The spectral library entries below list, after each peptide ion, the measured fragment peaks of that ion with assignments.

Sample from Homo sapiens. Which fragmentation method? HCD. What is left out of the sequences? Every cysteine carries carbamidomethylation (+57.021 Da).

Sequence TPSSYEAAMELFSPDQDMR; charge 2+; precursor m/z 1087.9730
104.053/2.3 <M immonium>
115.087/2.6
116.071/2.6
120.081/6.0 <F immonium>
126.055/27.0
126.128/10.4
127.087/2.5
127.125/8.4
128.135/10.7
129.131/11.8
130.142/17.2
136.076/22.7 <Y immonium>
138.055/88.6
144.066/8.9
157.097/6.2 <int PS-CO>
158.093/6.1 <y1-NH3>
167.082/7.8 <int PS-H2O>
168.065/24.2
171.113/17.1 <a2>
174.070/2.3
175.119/23.7 <y1>
181.097/2.1 <b2-H2O>
185.092/12.8 <int PS>
186.075/15.4
199.108/23.8 <b2>
201.087/2.6 <int EA>
204.086/33.7
213.087/7.9 <int PD>
223.108/9.8 <int SY-CO>
230.170/10.3
236.102/8.3
245.129/2.2
248.181/5.3
250.119/2.8
251.102/5.4 <int SY>
254.112/17.8 <int PSS-H2O>
261.090/5.0 <int ME>
265.119/2.3 <int YE-CO>
268.129/12.9 <b3-H2O>
272.124/10.4 <int PSS>
274.092/11.0
282.107/2.2
286.140/5.5 <b3>
289.130/2.4 <y2-NH3>
293.113/7.2 <int YE>
306.159/100.0 <y2>
317.146/2.2
320.125/5.9
332.127/2.8 <int AME>
337.151/14.4
341.144/7.4 <int PDQ>
355.161/15.7 <b4-H2O>
364.151/7.2 <int YEA>
366.139/7.5
373.172/2.3 <b4>
374.174/4.7 <int MEL>
375.503/5.8
376.276/4.9
389.182/2.2
403.165/4.6 <int EAAM>
404.158/2.5 <y3-NH3>
407.192/6.1
417.176/6.0
421.184/2.5 <y3>
433.169/2.7
435.186/5.9 <int PSSY>
456.170/14.1 <int PDQD>
500.213/4.7
508.239/7.0
511.216/5.6
518.222/7.2 <b5-H2O>
532.217/5.4 <y4-NH3>
543.202/2.5
549.244/36.8 <y4>
564.227/9.5 <int PSSYE>
587.216/2.3 <int PDQDM>
607.267/2.4
635.263/7.5 <int PSSYEA>
647.262/9.0 <b6-H2O>
648.255/2.6
664.264/2.3 <y5>
665.275/2.8 <b6>
701.283/4.6
718.310/2.8 <b7-H2O>
727.273/2.2
744.294/7.7 <y6-NH3>
761.326/20.1 <y6>
771.331/2.4
789.332/2.1 <b8-H2O>
831.326/5.7 <y7-NH3>
848.358/19.4 <y7>
995.426/18.1 <y8>
1108.501/12.1 <y9>
1109.507/12.5 <y9 iso1>
1237.525/6.9
1238.539/7.0
1368.583/8.3 <y11>
1439.610/6.6 <y12>
1440.628/8.0
1510.631/6.1
Estimated confidence: high, 99%

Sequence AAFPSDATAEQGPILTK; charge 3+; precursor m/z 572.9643
101.071/13.7 <Q immonium>
102.055/14.4 <E immonium>
105.066/8.6
115.086/8.8 <a2>
120.081/100.0 <F immonium>
127.086/3.2 <int GP-CO>
129.066/7.5
129.102/25.5 <y1-H2O>
130.086/16.0 <y1-NH3>
131.081/2.8
133.060/2.7
143.081/13.2 <b2>
147.112/33.5 <y1>
155.081/3.5 <int GP>
159.076/8.0
171.113/2.8
173.091/3.6 <int AT>
173.128/6.6
181.061/2.7
183.149/7.6 <int PI-CO>
185.092/4.4 <int PS>
185.165/2.7
187.143/3.2 <int LT-CO>
199.070/3.3
199.179/2.9
201.086/10.2 <int AE>
201.122/3.1
203.101/7.7
204.134/3.0
210.087/2.9
211.144/2.8 <int PI>
215.138/7.7 <int LT>
216.098/28.5
217.080/3.1
218.149/4.5
226.081/4.2
226.117/3.5
228.134/2.7
233.164/7.3
240.096/10.2 <int EQ-H2O>
243.108/13.0
244.165/10.9
245.128/7.3 <int FP>
248.160/20.0 <y2>
258.107/3.3 <int EQ>
260.196/4.4
261.159/8.6
268.163/2.8 <int GPI>
286.193/7.1 <y5++>
290.149/9.8 <b3>
300.117/18.7 <int PSD>
329.180/8.3
336.652/3.8
351.201/3.7
356.191/8.8
361.243/21.6 <y3>
369.727/3.2 <y7-H2O++>
371.153/10.8 <int PSDA>
372.166/2.6
379.123/38.7
379.195/8.3
381.124/2.6
421.091/3.7
454.189/10.3
472.199/3.0 <int PSDAT>
479.260/3.3
525.229/4.0
537.872/2.6
542.327/10.3
553.198/3.0
555.886/6.7
563.276/3.2
601.253/3.0
628.400/43.8 <y6>
652.851/2.9
654.266/2.8
658.411/13.3
660.292/3.2 <b7>
672.285/9.3
687.869/2.6
689.380/3.1
705.377/10.1
705.860/3.9 <y14-NH3++>
714.363/9.8 <y14++>
738.442/3.0 <y7-H2O>
739.435/19.8 <y7-NH3>
743.332/2.6 <b8-H2O>
756.459/14.2 <y7>
761.346/2.6 <b8>
784.444/5.0
785.420/2.8
788.419/3.1
794.404/3.1
796.367/3.0
867.487/4.1 <y8-H2O>
885.503/14.4 <y8>
886.486/4.1
956.531/4.4 <y9>
1128.627/3.0 <y11>
1756.017/2.8
Estimated confidence: high, 99%

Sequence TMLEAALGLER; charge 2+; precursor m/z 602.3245
129.102/3.3
130.086/1.1
136.076/1.8
143.118/1.8 <int LG-CO>
147.113/2.3
155.082/1.2
157.097/70.9
158.093/2.1 <y1-NH3>
159.091/2.7
159.113/1.1
171.113/2.3 <int LG>
175.119/26.0 <y1>
179.048/2.1
185.092/1.4
187.090/1.2
197.128/1.2
198.059/1.1
199.180/2.1
201.087/1.2 <int EA>
201.123/1.4
205.101/100.0 <a2>
211.145/1.1
213.124/1.8
215.085/1.6 <b2-H2O>
215.139/14.8 <int LE-CO>
217.137/7.5 <int ML-CO>
226.118/1.7
227.175/3.9
228.134/1.2
229.118/1.1
231.171/1.8
233.095/70.1 <b2>
242.150/2.4 <int ALG>
243.134/20.9 <int LE>
244.129/1.6
245.132/4.1 <int ML>
254.113/1.3 <int EAA-H2O>
256.165/1.1 <int AAL>
258.145/17.6
259.111/1.5
260.196/1.4
269.124/2.5
270.108/1.2
272.124/4.2 <int EAA>
284.197/1.7 <int LGL>
286.122/1.9
287.135/5.0 <y2-NH3>
300.155/2.0 <int GLE>
302.134/1.3
304.161/3.9 <y2>
313.186/2.1 <int AALG>
314.171/9.3 <int LEA>
326.207/2.1
328.169/4.0 <b3-H2O>
339.203/1.4
342.177/1.9
343.234/3.6
346.179/10.7 <b3>
355.234/2.0 <int ALGL>
357.213/2.1
367.198/1.2
371.193/1.5
371.228/7.6
374.175/1.7 <int MLE>
374.238/1.3
385.209/4.2 <int LEAA>
400.220/3.8 <y3-NH3>
413.239/1.7 <int LGLE>
417.245/5.4 <y3>
424.218/1.9
426.270/1.2
432.245/1.3
442.230/3.1
445.210/1.4 <int MLEA>
456.318/1.8
457.239/5.9 <y4-NH3>
474.267/34.7 <y4>
475.222/2.9 <b4>
484.310/1.5
501.243/1.9
523.286/1.3
527.320/1.5
528.249/2.0 <b5-H2O>
546.260/1.2 <b5>
555.314/2.0
570.325/3.8 <y5-NH3>
587.352/28.6 <y5>
599.286/1.7 <b6-H2O>
630.296/2.5
641.362/2.2 <y6-NH3>
658.388/44.6 <y6>
712.401/1.6 <y7-NH3>
729.426/91.5 <y7>
840.459/8.7 <y8-H2O>
858.468/84.1 <y8>
887.425/1.8
935.534/2.0
953.542/2.0 <y9-H2O>
971.552/96.5 <y9>
1102.598/3.6 <y10>
Estimated confidence: high, 99%

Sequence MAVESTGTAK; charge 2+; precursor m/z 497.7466
101.071/9.4
102.055/8.3 <E immonium>
104.053/51.8 <M immonium>
104.071/2.5
110.071/31.4
115.087/10.9
120.081/12.4
127.086/5.1
129.066/2.6
129.102/47.1 <y1-H2O>
130.068/30.3
130.086/25.6 <y1-NH3>
131.081/21.0 <int TG-CO>
133.043/3.0
133.060/2.5
136.075/8.0
138.055/9.5
141.066/2.6 <int TG-H2O>
141.101/2.9
142.049/5.2
143.081/3.1
143.118/32.3 <int AV-CO>
147.101/2.7
147.112/44.1 <y1>
155.081/5.9 <int TA-H2O>
158.062/7.2
159.076/20.1 <int TG>
167.093/2.5
169.060/2.9
169.096/2.7
171.076/4.9
171.112/16.6 <int AV>
173.092/2.5 <int TA>
173.127/5.0
175.089/89.0 <a2>
183.112/3.1
185.092/7.1
185.164/2.8
186.086/22.9
191.117/7.7
193.096/2.6
197.128/5.1
201.087/2.9
201.123/19.3 <y2-NH3>
203.084/100.0 <b2>
204.134/5.4
209.103/2.6
213.159/5.1
217.082/2.6 <int ES>
218.149/10.9 <y2>
219.113/9.4
219.147/2.9
226.118/2.7
229.117/18.7 <int VE>
234.144/2.6
239.113/9.3
244.164/7.1
249.098/2.6
254.149/5.1
258.144/3.2
268.164/2.8
288.118/2.6
302.154/17.1 <b3>
319.196/5.1 <y3>
354.705/2.7
376.218/13.0 <y4>
384.220/7.4
400.181/3.1
410.222/9.1
418.711/3.0
419.226/3.0
421.724/2.7
433.224/15.1
440.174/2.7
454.743/7.4
460.271/22.0
477.264/13.1 <y5>
487.731/2.9
488.230/7.0
513.761/10.9
545.335/6.5
564.298/54.9 <y6>
584.275/8.4
657.317/3.2
675.329/16.2 <y7-H2O>
693.339/66.6 <y7>
697.366/9.9
701.434/13.5
708.402/12.4
716.383/2.5
774.398/7.4 <y8-H2O>
792.407/77.5 <y8>
807.391/2.5
810.434/5.2
825.402/7.4
837.448/18.9
842.422/3.2
845.426/5.5 <y9-H2O>
863.446/43.5 <y9>
1026.505/7.9
Estimated confidence: high, 99%

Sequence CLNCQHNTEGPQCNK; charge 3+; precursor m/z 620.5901
110.071/10.3 <H immonium>
128.070/1.9
129.102/21.1 <y1-H2O>
130.085/3.1 <y1-NH3>
132.077/2.0
133.043/26.0 <a1>
134.081/3.2
144.079/1.9
147.112/7.4 <y1>
153.273/1.5
155.117/6.5
161.037/6.3
165.124/1.4
179.048/1.8
183.112/5.6
194.784/1.7
201.105/2.5
203.101/3.1
212.040/1.8
222.964/1.6
226.118/8.7 <int PQ>
229.100/15.1
246.126/100.0 <a2>
261.155/7.2 <y2>
274.121/10.3 <b2>
275.080/2.7 <int NC>
276.065/2.6
323.651/2.5 <y5++>
352.162/2.7 <y6++>
364.184/2.0
386.146/3.1 <int PQC>
388.164/6.0 <b3>
403.135/3.2 <int NCQ>
404.157/2.7 <y3-NH3>
416.299/2.1
421.188/10.5 <y3>
422.186/2.2
426.156/2.0 <int CQH>
428.674/2.5
453.229/13.9
455.175/2.1 <b7-H2O++>
464.180/2.8 <b7++>
479.684/3.2
492.188/2.0
506.192/2.1 <b8-NH3++>
506.261/2.4
506.590/2.8
540.193/5.8 <int NCQH>
548.255/2.3
570.214/2.0 <b9-H2O++>
575.220/1.9
583.745/2.2 <y10-H2O++>
593.249/2.1
610.792/2.3
611.250/1.9
614.582/3.5 <parent-H2O+++>
614.911/6.0 <parent-NH3+++>
616.270/1.8
626.241/1.8
646.294/7.4 <y5>
648.271/2.0 <y11-NH3++>
654.230/2.1
655.232/2.3
703.317/29.0 <y6>
728.290/5.9 <y12-NH3++>
736.797/8.0 <y12++>
738.267/2.7
755.286/2.4
759.390/3.2
776.796/3.0
784.805/3.5
785.313/15.9 <y13-NH3++>
793.822/42.7 <y13++>
814.348/5.8 <y7-H2O>
832.359/7.4 <y7>
841.846/3.0 <y14-NH3++>
850.360/6.9 <y14++>
850.874/2.2
905.440/9.1
933.402/11.5 <y8>
941.351/3.2
973.485/1.9
1047.452/12.9 <y9>
1184.512/2.5 <y10>
1578.867/1.9
1806.977/2.3
Estimated confidence: high, 99%

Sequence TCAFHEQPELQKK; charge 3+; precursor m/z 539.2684
101.071/13.2 <Q immonium>
102.055/14.1 <E immonium>
110.071/28.3 <H immonium>
112.086/7.0
115.600/5.6
116.261/5.3
118.107/6.7
119.081/69.2
120.080/8.8 <F immonium>
126.127/5.9
129.102/58.5 <y1-H2O>
130.087/12.4 <y1-NH3>
145.097/20.8
147.112/29.9 <y1>
153.066/6.9
155.249/7.1
167.113/5.6
172.067/5.9
175.119/16.3
185.452/5.9
194.909/5.9
221.819/5.9
227.048/11.4
232.075/10.8 <int CA>
234.089/23.5 <a2>
239.149/7.7
240.134/8.2
262.086/35.9 <b2>
267.109/6.5 <int HE>
275.208/20.7 <y2>
333.121/10.1 <b3>
341.702/13.9
356.174/16.9 <int AFH>
371.726/32.9 <y6++>
373.648/10.8 <b6++>
378.614/5.4
382.163/17.7
403.272/8.7 <y3>
437.677/6.7 <b7++>
452.253/6.2
465.205/6.7
468.252/7.6
470.230/8.0
475.911/9.9
482.784/7.3
494.576/15.6
494.913/16.1
499.909/17.8
505.584/17.5 <y12+++>
508.914/18.3
513.244/9.7
516.349/21.9 <y4>
516.769/6.5
518.915/14.5
523.608/20.1
523.773/20.9
523.945/26.9
526.110/13.5
526.279/13.7
526.961/7.1
528.287/12.2
528.447/12.4
530.203/7.7
531.119/17.4
531.286/29.7
531.451/51.5
531.628/15.9
533.270/7.9 <parent-H2O+++>
533.585/7.4 <parent-NH3+++>
559.813/5.7
561.356/5.8
568.805/51.7 <y9++>
571.782/6.5
596.338/8.8 <int PELQK>
613.271/13.8
633.424/6.7
642.342/25.2 <y10++>
668.857/7.1 <y11-H2O++>
669.352/12.6 <y11-NH3++>
677.857/100.0 <y11++>
742.445/77.7 <y6>
746.295/11.2 <b6>
749.368/19.2 <y12-NH3++>
757.873/92.5 <y12++>
853.488/14.0 <y7-NH3>
874.354/12.9 <b7>
904.315/12.6
960.202/7.1
999.548/28.7 <y8>
1019.697/6.7
1100.437/7.8 <b9>
1421.219/6.3
1580.129/6.8
Estimated confidence: high, 99%